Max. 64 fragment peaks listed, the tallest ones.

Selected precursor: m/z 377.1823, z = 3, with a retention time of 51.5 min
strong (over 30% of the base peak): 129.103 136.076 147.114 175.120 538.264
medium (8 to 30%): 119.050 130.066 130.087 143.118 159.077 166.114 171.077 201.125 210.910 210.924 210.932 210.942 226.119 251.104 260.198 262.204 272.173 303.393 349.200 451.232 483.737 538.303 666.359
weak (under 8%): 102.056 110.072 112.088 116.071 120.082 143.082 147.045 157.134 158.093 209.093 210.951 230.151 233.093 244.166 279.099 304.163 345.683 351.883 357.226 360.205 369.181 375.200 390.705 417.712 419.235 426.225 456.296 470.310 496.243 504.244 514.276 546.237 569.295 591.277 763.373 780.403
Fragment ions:
mz,ion
102.06,Imm-E
112.09,Imm-R-NH3
120.08,Imm-F
136.08,Imm-Y
158.09,y1-NH3
175.12,y1
226.12,y3(2+)
251.10,a2
279.10,b2
304.16,y2
390.71,y6(2+)
417.71,y7-NH3(2+)
426.23,y7(2+)
451.23,y3
483.74,y8(2+)
538.26,y4
666.36,y5
763.37,y6-NH3
780.40,y6
Peptide: YDANKSFER (firm, 99%)
PTMs: none
Bonds covered: 8 of 8
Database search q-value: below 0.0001
Organism: Drosophila melanogaster
Stretches of unproven order: none

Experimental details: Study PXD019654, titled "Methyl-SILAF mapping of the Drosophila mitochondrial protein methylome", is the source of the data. The analysed material came from Drosophila melanogaster. Protein cleavage by trypsin. Frag. method: HCD.